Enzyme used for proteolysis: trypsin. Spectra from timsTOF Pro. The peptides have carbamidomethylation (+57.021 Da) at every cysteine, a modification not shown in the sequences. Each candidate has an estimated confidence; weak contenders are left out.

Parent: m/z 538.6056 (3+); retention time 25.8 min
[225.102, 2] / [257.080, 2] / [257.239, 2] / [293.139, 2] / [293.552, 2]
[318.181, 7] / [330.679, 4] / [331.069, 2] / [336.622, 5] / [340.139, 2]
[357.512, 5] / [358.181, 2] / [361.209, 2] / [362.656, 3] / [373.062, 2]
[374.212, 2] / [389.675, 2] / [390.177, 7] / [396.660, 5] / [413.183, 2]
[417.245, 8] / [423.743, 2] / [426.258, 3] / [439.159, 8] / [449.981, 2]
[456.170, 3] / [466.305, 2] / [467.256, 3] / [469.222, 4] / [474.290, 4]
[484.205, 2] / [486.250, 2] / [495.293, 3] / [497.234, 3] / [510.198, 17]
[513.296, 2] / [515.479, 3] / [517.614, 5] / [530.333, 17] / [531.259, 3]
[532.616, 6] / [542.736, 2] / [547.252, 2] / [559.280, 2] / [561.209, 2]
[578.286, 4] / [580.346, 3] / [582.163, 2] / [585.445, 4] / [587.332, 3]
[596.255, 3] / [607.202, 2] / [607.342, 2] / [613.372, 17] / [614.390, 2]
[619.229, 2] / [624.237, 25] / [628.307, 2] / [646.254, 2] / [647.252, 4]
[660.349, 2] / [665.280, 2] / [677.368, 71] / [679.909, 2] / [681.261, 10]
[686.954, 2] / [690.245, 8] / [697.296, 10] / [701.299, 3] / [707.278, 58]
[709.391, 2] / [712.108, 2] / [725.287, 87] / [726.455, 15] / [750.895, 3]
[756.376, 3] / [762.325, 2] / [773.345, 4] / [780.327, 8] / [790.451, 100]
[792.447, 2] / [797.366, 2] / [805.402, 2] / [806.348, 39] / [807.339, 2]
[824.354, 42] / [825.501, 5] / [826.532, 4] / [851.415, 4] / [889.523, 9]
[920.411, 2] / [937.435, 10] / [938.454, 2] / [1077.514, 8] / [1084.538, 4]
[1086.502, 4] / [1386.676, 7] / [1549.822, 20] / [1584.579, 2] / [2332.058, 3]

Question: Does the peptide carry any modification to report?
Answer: Yes. On the peptide: oxidation on M10.

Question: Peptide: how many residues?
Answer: It has 15 residues.

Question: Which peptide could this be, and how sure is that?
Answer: {"DHADANTVIM(+15.99)LVGNK": "firm"}

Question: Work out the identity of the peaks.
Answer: 225.102 [a2]; 318.181 [y3]; 330.679 [y6-NH3++]; 374.212 [int(IM(+15.99)L)]; 417.245 [y4]; 439.159 [b4]; 469.222 [b9++]; 510.198 [b5]; 513.296 [y5-NH3]; 530.333 [y5]; 542.736 [b10++]; 607.202 [b6-NH3]; 613.372 [y6-CH4SO]; 624.237 [b6]; 660.349 [y6-NH3]; 677.368 [y6]; 697.296 [a7]; 707.278 [b7-H2O]; 725.287 [b7]; 726.455 [y7-CH4SO]; 790.451 [y7]; 806.348 [b8-H2O]; 807.339 [b8-NH3]; 824.354 [b8]; 889.523 [y8]; 920.411 [b9-NH3]; 937.435 [b9]

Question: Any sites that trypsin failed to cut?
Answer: No, none.